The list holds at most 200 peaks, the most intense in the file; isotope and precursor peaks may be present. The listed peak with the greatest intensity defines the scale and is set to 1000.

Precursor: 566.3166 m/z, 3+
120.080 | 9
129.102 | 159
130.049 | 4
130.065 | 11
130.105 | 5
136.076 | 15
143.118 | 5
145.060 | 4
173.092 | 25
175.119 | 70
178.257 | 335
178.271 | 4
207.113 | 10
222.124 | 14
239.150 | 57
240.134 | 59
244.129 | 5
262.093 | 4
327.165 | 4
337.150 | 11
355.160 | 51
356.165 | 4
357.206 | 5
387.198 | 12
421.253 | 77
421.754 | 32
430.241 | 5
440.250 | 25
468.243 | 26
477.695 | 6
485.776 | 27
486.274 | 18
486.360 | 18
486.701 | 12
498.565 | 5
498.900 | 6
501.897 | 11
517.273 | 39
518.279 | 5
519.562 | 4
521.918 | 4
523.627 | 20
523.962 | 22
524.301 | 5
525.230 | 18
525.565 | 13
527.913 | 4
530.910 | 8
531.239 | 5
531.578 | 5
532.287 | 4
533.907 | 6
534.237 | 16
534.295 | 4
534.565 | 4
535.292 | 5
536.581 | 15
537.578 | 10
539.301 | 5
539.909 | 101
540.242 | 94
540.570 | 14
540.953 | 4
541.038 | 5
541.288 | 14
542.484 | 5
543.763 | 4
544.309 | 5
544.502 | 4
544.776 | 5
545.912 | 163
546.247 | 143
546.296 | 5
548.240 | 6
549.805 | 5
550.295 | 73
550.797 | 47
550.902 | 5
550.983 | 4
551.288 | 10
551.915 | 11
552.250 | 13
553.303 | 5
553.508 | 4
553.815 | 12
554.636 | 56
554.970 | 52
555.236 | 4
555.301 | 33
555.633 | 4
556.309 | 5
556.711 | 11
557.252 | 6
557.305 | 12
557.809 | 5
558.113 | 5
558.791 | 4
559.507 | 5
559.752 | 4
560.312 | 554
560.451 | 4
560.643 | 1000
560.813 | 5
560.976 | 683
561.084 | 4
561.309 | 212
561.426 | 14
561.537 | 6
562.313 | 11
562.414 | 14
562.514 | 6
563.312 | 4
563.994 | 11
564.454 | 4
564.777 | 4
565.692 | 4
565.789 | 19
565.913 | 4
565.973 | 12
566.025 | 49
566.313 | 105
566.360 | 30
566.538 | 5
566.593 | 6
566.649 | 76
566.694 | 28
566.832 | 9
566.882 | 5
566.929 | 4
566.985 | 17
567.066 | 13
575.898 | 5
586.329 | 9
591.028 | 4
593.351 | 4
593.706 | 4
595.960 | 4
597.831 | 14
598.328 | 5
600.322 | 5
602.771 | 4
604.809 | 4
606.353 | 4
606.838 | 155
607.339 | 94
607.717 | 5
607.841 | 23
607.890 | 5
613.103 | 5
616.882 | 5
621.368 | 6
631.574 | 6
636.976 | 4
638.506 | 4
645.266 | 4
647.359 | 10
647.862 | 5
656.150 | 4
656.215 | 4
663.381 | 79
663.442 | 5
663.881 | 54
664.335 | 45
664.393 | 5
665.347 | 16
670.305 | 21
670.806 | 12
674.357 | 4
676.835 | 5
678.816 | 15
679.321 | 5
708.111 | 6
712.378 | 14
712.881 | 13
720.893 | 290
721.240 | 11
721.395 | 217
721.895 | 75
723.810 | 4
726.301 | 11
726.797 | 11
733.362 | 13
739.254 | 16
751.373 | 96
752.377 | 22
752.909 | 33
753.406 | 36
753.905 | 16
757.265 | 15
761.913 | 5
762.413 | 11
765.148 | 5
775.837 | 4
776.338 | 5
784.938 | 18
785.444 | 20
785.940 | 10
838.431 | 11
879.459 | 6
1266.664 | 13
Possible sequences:
1) QKDILEEKRAVPDR (very high)
Modifications: none | Elemental formula: C72H125N23O24 | Calculated mass: 1695.9268 Da | Error: +0.7 ppm | Intensity explained: 63% | Backbone bonds with an ion: 11 of 13 | Protein: HLA class II histocompatibility antigen, DP beta 1 chain (HLA-DPB1, P04440) | Protein positions: 91-104 | Species: Homo sapiens | Order taken from the database: A10-V11, P12-D13
Annotation: 120.080 (b2-H2O 2+), 175.119 (y1), 239.150 (b2-H2O), 240.134 (b2-NH3), 244.129 (int KD), 355.160 (b3-NH3), 356.165 (b3-NH3 isotope), 357.206 (y6 2+), 387.198 (y3), 421.253 (y7 2+), 421.754 (y7 2+ isotope), 468.243 (b4-NH3), 485.776 (y8 2+), 486.274 (y8 2+ isotope), 523.627 (y13 3+), 523.962 (y13 3+ isotope), 541.288 (y9-H2O 2+), 550.295 (y9 2+), 550.797 (y9 2+ isotope), 557.305 (y5), 560.312 (precursor-H2O 3+), 560.643 (precursor-NH3 3+), 560.976 (precursor-NH3 3+ isotope), 561.309 (precursor-NH3 3+ 2nd isotope), 566.313 (precursor 3+), 597.831 (b10-NH3 2+), 598.328 (b10-NH3 2+ isotope), 606.838 (y10 2+), 607.339 (y10 2+ isotope), 607.841 (y10 2+ 2nd isotope), 647.359 (b11-NH3 2+), 647.862 (b11-NH3 2+ isotope), 663.381 (y11 2+), 663.881 (y11 2+ isotope), 712.378 (y12-NH3 2+), 712.881 (y12-NH3 2+ isotope), 720.893 (y12 2+), 721.395 (y12 2+ isotope), 721.895 (y12 2+ 2nd isotope), 752.909 (b13-H2O 2+), 753.406 (b13-NH3 2+), 753.905 (b13-NH3 2+ isotope), 761.913 (b13 2+), 784.938 (y13 2+), 785.444 (y13 2+ isotope), 785.940 (y13 2+ 2nd isotope), 838.431 (b7-H2O)

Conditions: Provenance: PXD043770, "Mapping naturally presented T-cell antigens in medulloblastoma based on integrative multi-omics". Species sampled: Homo sapiens. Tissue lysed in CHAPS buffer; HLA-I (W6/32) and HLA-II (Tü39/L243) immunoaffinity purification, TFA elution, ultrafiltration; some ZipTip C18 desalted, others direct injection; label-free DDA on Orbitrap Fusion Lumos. Experimental condition: material: brain tumor tissue; clinical group: medulloblastoma; extract: HLA class II immunoprecipitation (Tü39 and L243). Prep note: protease digestion skipped. Instrument: Orbitrap Fusion Lumos; fragmentation: HCD.